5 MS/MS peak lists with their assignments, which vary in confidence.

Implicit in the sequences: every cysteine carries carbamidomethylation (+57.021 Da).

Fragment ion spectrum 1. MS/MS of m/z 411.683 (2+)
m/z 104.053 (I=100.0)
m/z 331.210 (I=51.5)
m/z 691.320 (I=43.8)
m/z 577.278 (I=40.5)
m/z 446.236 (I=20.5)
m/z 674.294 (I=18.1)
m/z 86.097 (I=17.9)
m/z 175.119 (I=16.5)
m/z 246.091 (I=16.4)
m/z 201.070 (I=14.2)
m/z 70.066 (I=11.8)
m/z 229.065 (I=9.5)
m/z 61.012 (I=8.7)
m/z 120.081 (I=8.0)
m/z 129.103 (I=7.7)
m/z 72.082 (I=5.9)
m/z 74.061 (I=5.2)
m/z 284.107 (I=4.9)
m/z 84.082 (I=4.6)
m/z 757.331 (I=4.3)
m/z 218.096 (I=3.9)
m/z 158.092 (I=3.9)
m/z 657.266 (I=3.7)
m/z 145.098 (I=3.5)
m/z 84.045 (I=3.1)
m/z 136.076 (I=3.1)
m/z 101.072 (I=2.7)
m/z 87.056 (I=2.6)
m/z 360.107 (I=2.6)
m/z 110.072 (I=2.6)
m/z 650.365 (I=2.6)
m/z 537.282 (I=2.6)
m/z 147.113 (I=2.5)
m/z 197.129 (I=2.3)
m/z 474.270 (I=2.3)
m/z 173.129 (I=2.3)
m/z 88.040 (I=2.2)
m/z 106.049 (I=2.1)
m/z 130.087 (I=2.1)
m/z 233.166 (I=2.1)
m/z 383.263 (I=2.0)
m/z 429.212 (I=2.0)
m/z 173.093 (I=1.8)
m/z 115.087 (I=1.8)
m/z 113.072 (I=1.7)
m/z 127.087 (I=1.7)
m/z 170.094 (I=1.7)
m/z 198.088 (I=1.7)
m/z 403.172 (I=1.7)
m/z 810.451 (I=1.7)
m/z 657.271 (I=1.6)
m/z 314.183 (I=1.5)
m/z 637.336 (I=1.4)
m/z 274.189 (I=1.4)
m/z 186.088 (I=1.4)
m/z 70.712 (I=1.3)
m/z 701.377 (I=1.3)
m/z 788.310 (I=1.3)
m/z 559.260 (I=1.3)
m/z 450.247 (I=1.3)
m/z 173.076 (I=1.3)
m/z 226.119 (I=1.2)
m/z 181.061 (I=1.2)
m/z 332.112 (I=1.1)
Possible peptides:
#1 MNMDGVR	98%
Cleavages seen: 6 of 6
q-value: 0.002
Ion assignments:
m/z 104.053 (I=100.0) = imm M
m/z 331.210 (I=51.5) = y3
m/z 691.320 (I=43.8) = y6
m/z 577.278 (I=40.5) = y5
m/z 446.236 (I=20.5) = y4
m/z 674.294 (I=18.1) = y6-NH3
m/z 86.097 (I=17.9) = ?
m/z 175.119 (I=16.5) = y1
m/z 246.091 (I=16.4) = b2
m/z 201.070 (I=14.2) = ?
m/z 70.066 (I=11.8) = ?
m/z 229.065 (I=9.5) = b2-NH3
m/z 61.012 (I=8.7) = ?
m/z 120.081 (I=8.0) = ?
m/z 129.103 (I=7.7) = ?
m/z 72.082 (I=5.9) = imm V
m/z 74.061 (I=5.2) = ?
m/z 284.107 (I=4.9) = ?
m/z 84.082 (I=4.6) = ?
m/z 757.331 (I=4.3) = ?
m/z 218.096 (I=3.9) = a2
m/z 158.092 (I=3.9) = y1-NH3
m/z 657.266 (I=3.7) = ?
m/z 145.098 (I=3.5) = ?
m/z 84.045 (I=3.1) = ?
m/z 136.076 (I=3.1) = ?
m/z 101.072 (I=2.7) = ?
m/z 87.056 (I=2.6) = imm N
m/z 360.107 (I=2.6) = b3-NH3
m/z 110.072 (I=2.6) = ?
m/z 650.365 (I=2.6) = ?
m/z 537.282 (I=2.6) = ?
m/z 147.113 (I=2.5) = ?
m/z 197.129 (I=2.3) = ?
m/z 474.270 (I=2.3) = ?
m/z 173.129 (I=2.3) = ?
m/z 88.040 (I=2.2) = imm D
m/z 106.049 (I=2.1) = ?
m/z 130.087 (I=2.1) = ?
m/z 233.166 (I=2.1) = ?
m/z 383.263 (I=2.0) = ?
m/z 429.212 (I=2.0) = y4-NH3
m/z 173.093 (I=1.8) = ?
m/z 115.087 (I=1.8) = ?
m/z 113.072 (I=1.7) = ?
m/z 127.087 (I=1.7) = ?
m/z 170.094 (I=1.7) = ?
m/z 198.088 (I=1.7) = ?
m/z 403.172 (I=1.7) = prec-NH3²⁺
m/z 810.451 (I=1.7) = ?
m/z 657.271 (I=1.6) = ?
m/z 314.183 (I=1.5) = y3-NH3
m/z 637.336 (I=1.4) = ?
m/z 274.189 (I=1.4) = y2
m/z 186.088 (I=1.4) = ?
m/z 70.712 (I=1.3) = ?
m/z 701.377 (I=1.3) = ?
m/z 788.310 (I=1.3) = ?
m/z 559.260 (I=1.3) = ?
m/z 450.247 (I=1.3) = ?
m/z 173.076 (I=1.3) = ?
m/z 226.119 (I=1.2) = ?
m/z 181.061 (I=1.2) = ?
m/z 332.112 (I=1.1) = ?

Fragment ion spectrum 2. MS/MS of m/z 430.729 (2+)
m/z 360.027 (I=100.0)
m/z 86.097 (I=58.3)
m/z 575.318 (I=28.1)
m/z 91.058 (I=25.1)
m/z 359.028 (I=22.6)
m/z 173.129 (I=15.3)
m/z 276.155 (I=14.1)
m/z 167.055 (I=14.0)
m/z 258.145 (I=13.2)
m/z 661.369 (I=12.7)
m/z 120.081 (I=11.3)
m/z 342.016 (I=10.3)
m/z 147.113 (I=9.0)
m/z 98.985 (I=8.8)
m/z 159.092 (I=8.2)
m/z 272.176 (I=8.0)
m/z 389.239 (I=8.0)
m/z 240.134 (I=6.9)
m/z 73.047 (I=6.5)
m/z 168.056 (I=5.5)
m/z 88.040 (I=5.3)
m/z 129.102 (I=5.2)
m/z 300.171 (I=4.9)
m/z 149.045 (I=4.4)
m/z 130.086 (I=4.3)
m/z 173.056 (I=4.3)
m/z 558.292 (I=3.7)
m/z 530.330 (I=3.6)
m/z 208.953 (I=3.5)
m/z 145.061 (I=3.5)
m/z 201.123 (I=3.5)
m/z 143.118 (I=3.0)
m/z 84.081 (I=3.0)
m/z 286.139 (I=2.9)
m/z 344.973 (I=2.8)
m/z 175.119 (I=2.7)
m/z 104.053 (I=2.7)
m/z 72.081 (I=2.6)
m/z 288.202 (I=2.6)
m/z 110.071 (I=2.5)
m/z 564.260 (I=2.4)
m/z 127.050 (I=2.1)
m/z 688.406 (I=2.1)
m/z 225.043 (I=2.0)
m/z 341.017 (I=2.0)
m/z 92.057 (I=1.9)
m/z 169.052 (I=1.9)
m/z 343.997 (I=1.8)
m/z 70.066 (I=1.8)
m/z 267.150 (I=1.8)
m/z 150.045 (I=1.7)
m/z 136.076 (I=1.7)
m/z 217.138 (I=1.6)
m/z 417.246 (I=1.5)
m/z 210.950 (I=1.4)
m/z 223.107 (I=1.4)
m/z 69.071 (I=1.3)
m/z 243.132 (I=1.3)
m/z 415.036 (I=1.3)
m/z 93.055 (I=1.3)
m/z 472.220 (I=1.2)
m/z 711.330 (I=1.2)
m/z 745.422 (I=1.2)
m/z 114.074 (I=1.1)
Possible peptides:
#1 DGIWIEK	95%
Cleavages seen: 6 of 6
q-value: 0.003
Ion assignments:
m/z 360.027 (I=100.0) = ?
m/z 86.097 (I=58.3) = imm L/I
m/z 575.318 (I=28.1) = y4
m/z 91.058 (I=25.1) = ?
m/z 359.028 (I=22.6) = ?
m/z 173.129 (I=15.3) = ?
m/z 276.155 (I=14.1) = y2
m/z 167.055 (I=14.0) = ?
m/z 258.145 (I=13.2) = a3
m/z 661.369 (I=12.7) = ?
m/z 120.081 (I=11.3) = ?
m/z 342.016 (I=10.3) = ?
m/z 147.113 (I=9.0) = y1
m/z 98.985 (I=8.8) = ?
m/z 159.092 (I=8.2) = imm W
m/z 272.176 (I=8.0) = ?
m/z 389.239 (I=8.0) = y3
m/z 240.134 (I=6.9) = ?
m/z 73.047 (I=6.5) = ?
m/z 168.056 (I=5.5) = ?
m/z 88.040 (I=5.3) = a1
m/z 129.102 (I=5.2) = y1-H2O
m/z 300.171 (I=4.9) = ?
m/z 149.045 (I=4.4) = ?
m/z 130.086 (I=4.3) = y1-NH3
m/z 173.056 (I=4.3) = b2
m/z 558.292 (I=3.7) = y4-NH3
m/z 530.330 (I=3.6) = ?
m/z 208.953 (I=3.5) = ?
m/z 145.061 (I=3.5) = a2
m/z 201.123 (I=3.5) = ?
m/z 143.118 (I=3.0) = ?
m/z 84.081 (I=3.0) = imm K-NH3
m/z 286.139 (I=2.9) = b3
m/z 344.973 (I=2.8) = ?
m/z 175.119 (I=2.7) = ?
m/z 104.053 (I=2.7) = ?
m/z 72.081 (I=2.6) = ?
m/z 288.202 (I=2.6) = ?
m/z 110.071 (I=2.5) = ?
m/z 564.260 (I=2.4) = ?
m/z 127.050 (I=2.1) = ?
m/z 688.406 (I=2.1) = y5
m/z 225.043 (I=2.0) = ?
m/z 341.017 (I=2.0) = ?
m/z 92.057 (I=1.9) = ?
m/z 169.052 (I=1.9) = ?
m/z 343.997 (I=1.8) = ?
m/z 70.066 (I=1.8) = ?
m/z 267.150 (I=1.8) = ?
m/z 150.045 (I=1.7) = ?
m/z 136.076 (I=1.7) = ?
m/z 217.138 (I=1.6) = ?
m/z 417.246 (I=1.5) = ?
m/z 210.950 (I=1.4) = ?
m/z 223.107 (I=1.4) = ?
m/z 69.071 (I=1.3) = ?
m/z 243.132 (I=1.3) = ?
m/z 415.036 (I=1.3) = ?
m/z 93.055 (I=1.3) = ?
m/z 472.220 (I=1.2) = b4
m/z 711.330 (I=1.2) = ?
m/z 745.422 (I=1.2) = y6
m/z 114.074 (I=1.1) = ?

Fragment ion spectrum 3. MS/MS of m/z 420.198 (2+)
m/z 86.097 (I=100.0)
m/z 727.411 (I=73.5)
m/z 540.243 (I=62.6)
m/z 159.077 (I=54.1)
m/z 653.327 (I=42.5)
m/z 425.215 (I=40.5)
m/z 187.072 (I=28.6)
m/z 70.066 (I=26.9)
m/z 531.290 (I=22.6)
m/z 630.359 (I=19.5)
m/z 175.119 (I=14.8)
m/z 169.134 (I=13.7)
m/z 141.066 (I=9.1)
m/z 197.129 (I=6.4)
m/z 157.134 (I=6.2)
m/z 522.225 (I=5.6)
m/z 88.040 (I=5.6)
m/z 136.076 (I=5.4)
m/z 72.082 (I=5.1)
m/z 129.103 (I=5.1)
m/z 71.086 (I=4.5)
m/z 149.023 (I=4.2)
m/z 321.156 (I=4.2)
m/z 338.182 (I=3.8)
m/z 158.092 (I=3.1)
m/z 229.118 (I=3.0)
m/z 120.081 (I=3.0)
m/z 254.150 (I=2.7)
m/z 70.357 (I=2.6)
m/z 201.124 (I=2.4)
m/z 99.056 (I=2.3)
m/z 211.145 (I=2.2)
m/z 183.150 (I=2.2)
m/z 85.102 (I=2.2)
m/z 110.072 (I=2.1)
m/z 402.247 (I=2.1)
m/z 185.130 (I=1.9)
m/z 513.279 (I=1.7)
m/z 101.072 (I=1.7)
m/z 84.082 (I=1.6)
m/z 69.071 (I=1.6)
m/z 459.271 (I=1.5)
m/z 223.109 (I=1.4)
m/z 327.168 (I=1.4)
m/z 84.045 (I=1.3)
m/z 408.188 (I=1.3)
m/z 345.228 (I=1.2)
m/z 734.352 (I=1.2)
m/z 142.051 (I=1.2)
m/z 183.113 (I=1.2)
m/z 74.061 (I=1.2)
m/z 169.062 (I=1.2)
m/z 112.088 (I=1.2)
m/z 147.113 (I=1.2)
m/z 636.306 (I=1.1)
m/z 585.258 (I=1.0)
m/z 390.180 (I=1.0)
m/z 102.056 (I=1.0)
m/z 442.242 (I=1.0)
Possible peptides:
#1 DALDSYR	80%
#2 another sequence or form	20%
Ion assignments:
m/z 86.097 (I=100.0) = imm L/I
m/z 727.411 (I=73.5) = ?
m/z 540.243 (I=62.6) = y4
m/z 159.077 (I=54.1) = a2
m/z 653.327 (I=42.5) = y5
m/z 425.215 (I=40.5) = y3
m/z 187.072 (I=28.6) = b2
m/z 70.066 (I=26.9) = ?
m/z 531.290 (I=22.6) = ?
m/z 630.359 (I=19.5) = ?
m/z 175.119 (I=14.8) = y1
m/z 169.134 (I=13.7) = ?
m/z 141.066 (I=9.1) = ?
m/z 197.129 (I=6.4) = ?
m/z 157.134 (I=6.2) = AL-CO internal
m/z 522.225 (I=5.6) = ?
m/z 88.040 (I=5.6) = a1
m/z 136.076 (I=5.4) = imm Y
m/z 72.082 (I=5.1) = ?
m/z 129.103 (I=5.1) = ?
m/z 71.086 (I=4.5) = ?
m/z 149.023 (I=4.2) = ?
m/z 321.156 (I=4.2) = y2-NH3
m/z 338.182 (I=3.8) = y2
m/z 158.092 (I=3.1) = y1-NH3
m/z 229.118 (I=3.0) = LD internal
m/z 120.081 (I=3.0) = ?
m/z 254.150 (I=2.7) = ?
m/z 70.357 (I=2.6) = ?
m/z 201.124 (I=2.4) = LD-CO internal
m/z 99.056 (I=2.3) = ?
m/z 211.145 (I=2.2) = ?
m/z 183.150 (I=2.2) = ?
m/z 85.102 (I=2.2) = ?
m/z 110.072 (I=2.1) = ?
m/z 402.247 (I=2.1) = ?
m/z 185.130 (I=1.9) = AL internal
m/z 513.279 (I=1.7) = ?
m/z 101.072 (I=1.7) = ?
m/z 84.082 (I=1.6) = ?
m/z 69.071 (I=1.6) = ?
m/z 459.271 (I=1.5) = ?
m/z 223.109 (I=1.4) = ?
m/z 327.168 (I=1.4) = y5²⁺
m/z 84.045 (I=1.3) = ?
m/z 408.188 (I=1.3) = y3-NH3
m/z 345.228 (I=1.2) = ?
m/z 734.352 (I=1.2) = ?
m/z 142.051 (I=1.2) = ?
m/z 183.113 (I=1.2) = ?
m/z 74.061 (I=1.2) = ?
m/z 169.062 (I=1.2) = b2-H2O
m/z 112.088 (I=1.2) = imm R-NH3
m/z 147.113 (I=1.2) = ?
m/z 636.306 (I=1.1) = y5-NH3
m/z 585.258 (I=1.0) = ?
m/z 390.180 (I=1.0) = ?
m/z 102.056 (I=1.0) = ?
m/z 442.242 (I=1.0) = ?

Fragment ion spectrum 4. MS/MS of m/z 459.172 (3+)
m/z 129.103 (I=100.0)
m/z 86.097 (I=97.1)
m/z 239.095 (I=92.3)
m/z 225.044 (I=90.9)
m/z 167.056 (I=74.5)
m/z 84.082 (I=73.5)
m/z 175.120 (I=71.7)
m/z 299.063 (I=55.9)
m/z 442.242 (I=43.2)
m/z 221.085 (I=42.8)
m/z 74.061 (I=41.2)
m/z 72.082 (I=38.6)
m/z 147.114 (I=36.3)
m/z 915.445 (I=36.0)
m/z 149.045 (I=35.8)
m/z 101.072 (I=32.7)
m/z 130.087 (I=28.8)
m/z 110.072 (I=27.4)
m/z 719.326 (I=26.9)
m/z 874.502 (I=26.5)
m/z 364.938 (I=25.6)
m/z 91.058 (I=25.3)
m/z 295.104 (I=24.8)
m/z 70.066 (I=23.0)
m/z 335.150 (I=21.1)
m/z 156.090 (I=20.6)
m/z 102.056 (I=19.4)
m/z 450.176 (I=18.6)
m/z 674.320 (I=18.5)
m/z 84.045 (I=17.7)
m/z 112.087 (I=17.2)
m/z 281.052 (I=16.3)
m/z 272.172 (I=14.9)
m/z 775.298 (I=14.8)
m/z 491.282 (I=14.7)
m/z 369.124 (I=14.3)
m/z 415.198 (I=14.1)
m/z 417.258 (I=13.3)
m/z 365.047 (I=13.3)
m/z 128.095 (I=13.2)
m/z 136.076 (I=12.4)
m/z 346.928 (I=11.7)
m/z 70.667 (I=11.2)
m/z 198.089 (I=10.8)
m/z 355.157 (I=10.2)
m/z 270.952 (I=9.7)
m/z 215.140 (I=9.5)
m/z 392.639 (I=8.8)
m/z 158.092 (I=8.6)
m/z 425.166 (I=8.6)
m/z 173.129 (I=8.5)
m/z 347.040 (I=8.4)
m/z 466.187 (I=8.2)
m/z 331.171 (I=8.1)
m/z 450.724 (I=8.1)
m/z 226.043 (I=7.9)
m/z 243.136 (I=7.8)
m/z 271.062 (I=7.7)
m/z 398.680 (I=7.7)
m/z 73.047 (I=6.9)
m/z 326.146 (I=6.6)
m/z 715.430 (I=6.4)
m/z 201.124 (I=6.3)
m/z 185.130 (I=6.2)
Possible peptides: no peptide assigned

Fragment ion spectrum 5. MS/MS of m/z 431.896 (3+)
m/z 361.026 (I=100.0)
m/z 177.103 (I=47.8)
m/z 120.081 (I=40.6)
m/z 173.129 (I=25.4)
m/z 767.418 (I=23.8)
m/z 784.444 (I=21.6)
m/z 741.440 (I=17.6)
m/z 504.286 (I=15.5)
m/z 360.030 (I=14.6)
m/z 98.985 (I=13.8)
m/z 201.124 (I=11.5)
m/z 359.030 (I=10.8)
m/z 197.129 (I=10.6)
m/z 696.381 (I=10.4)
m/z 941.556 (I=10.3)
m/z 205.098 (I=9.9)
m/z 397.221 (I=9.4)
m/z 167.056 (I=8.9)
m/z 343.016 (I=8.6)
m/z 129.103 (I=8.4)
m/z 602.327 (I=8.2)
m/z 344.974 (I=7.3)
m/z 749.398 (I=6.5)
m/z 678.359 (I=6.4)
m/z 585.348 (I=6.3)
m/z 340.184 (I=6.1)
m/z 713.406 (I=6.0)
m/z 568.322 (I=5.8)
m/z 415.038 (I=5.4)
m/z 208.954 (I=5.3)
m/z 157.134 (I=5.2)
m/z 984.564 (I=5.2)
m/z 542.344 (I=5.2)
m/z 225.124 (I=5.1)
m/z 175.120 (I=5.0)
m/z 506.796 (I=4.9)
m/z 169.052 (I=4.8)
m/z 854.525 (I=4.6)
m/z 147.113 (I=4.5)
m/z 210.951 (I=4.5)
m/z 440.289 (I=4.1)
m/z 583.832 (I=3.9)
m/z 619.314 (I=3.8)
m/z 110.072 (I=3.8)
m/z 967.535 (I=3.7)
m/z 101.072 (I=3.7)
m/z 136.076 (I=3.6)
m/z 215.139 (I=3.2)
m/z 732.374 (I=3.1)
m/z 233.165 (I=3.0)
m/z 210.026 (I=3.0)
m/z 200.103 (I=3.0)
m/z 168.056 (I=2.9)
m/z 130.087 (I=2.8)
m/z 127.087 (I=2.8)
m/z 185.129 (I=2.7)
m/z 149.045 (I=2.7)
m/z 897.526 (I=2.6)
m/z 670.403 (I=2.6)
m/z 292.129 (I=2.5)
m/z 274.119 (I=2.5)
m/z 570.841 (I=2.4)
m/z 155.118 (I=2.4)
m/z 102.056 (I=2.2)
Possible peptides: no confident match

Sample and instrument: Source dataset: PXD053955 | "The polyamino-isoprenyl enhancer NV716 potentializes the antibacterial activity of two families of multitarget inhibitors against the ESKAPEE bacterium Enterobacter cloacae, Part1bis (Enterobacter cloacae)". The sample was taken from Enterobacter cloacae. Proteins were cut into peptides with trypsin. Recorded on Q Exactive Plus. Processing: isotope clusters collapsed and converted to charge 1; other peaks left as measured.